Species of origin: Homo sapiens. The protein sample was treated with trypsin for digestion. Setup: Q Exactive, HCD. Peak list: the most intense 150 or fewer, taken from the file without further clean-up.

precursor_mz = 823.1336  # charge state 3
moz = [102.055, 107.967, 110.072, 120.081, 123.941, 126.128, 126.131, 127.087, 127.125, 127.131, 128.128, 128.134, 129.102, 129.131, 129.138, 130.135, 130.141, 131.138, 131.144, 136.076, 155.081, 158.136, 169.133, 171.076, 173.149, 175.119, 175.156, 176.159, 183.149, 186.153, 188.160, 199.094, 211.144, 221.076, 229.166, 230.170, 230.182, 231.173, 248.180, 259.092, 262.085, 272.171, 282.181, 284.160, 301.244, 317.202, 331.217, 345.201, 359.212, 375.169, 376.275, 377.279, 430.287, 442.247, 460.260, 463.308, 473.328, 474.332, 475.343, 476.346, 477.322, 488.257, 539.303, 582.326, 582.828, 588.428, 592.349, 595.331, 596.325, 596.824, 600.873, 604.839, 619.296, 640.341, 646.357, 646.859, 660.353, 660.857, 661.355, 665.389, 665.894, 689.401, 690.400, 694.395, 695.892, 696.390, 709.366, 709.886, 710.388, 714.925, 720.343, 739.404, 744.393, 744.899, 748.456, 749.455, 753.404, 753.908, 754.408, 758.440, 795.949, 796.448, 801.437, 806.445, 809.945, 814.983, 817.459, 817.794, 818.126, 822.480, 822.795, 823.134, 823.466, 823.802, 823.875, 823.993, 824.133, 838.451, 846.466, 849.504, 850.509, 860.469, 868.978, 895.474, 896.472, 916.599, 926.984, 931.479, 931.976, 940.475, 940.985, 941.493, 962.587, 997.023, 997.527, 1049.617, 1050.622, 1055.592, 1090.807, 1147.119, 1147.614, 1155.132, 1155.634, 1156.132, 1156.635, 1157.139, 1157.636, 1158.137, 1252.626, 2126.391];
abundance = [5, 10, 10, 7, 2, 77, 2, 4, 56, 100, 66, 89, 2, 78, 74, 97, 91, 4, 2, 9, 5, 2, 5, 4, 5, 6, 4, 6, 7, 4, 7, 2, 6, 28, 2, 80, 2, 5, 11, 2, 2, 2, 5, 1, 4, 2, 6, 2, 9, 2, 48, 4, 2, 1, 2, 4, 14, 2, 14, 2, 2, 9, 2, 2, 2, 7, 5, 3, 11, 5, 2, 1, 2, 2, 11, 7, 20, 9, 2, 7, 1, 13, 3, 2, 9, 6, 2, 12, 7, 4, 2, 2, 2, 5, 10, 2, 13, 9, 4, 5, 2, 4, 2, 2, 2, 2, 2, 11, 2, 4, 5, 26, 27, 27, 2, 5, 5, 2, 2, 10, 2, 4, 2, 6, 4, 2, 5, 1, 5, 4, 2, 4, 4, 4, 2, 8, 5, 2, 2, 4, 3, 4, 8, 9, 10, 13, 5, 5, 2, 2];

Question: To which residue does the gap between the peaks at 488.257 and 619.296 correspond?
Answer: They sit 131.039 apart, and that matches methionine (M) (residue mass 131.040).

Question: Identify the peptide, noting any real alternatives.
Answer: (tmt)-EEMTK(tmt)NQVSLTC(cam)LVK(tmt)
Reliability: confident, 99%

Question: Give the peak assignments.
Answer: {"127.131": "reporter ion", "130.135": "reporter ion", "130.141": "reporter ion", "128.134": "reporter ion", "230.170": "tag ion", "129.131": "reporter ion", "126.128": "reporter ion", "129.138": "reporter ion", "128.128": "reporter ion", "127.125": "reporter ion", "376.275": "y1", "823.466": "precursor(3+) M+1", "823.802": "precursor(3+) M+2", "823.134": "precursor(3+)", "660.353": "b7(2+)", "475.343": "y2", "753.404": "b9(2+)", "709.886": "b8(2+)", "596.325": "b6(2+)", "748.456": "y4", "849.504": "y5", "359.212": "b1", "488.257": "b2", "660.857": "b7(2+) M+1", "753.908": "b9(2+) M+1", "695.892": "y10(2+)", "1049.617": "y7", "588.428": "y3", "710.388": "b8(2+) M+1", "331.217": "a1", "696.390": "y10(2+) M+1", "824.133": "precursor(3+) M+3", "1050.622": "y7 M+1", "102.055": "imm E", "231.173": "tag ion M+1", "931.976": "b12-NH3(2+)", "596.824": "b6(2+) M+1", "131.138": "reporter ion", "377.279": "y1 M+1", "997.023": "b13(2+)", "962.587": "y6", "754.408": "b9(2+) M+2", "860.469": "b11(2+)", "941.493": "b12(2+) M+2", "940.475": "b12(2+)", "817.459": "precursor-NH3(3+)", "809.945": "b10(2+)", "460.260": "a2", "744.393": "b9-H2O(2+)", "126.131": "reporter ion", "619.296": "b3", "940.985": "b12(2+) M+1", "749.455": "y4 M+1", "375.169": "int. LTC(cam)", "539.303": "b5(2+)", "476.346": "y2 M+1", "720.343": "b4", "850.509": "y5 M+1", "131.144": "reporter ion", "661.355": "b7(2+) M+2", "801.437": "b10-NH3(2+)", "997.527": "b13(2+) M+1", "931.479": "b12-H2O(2+)"}

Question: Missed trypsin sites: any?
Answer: Yes; the enzyme missed 1, after K5.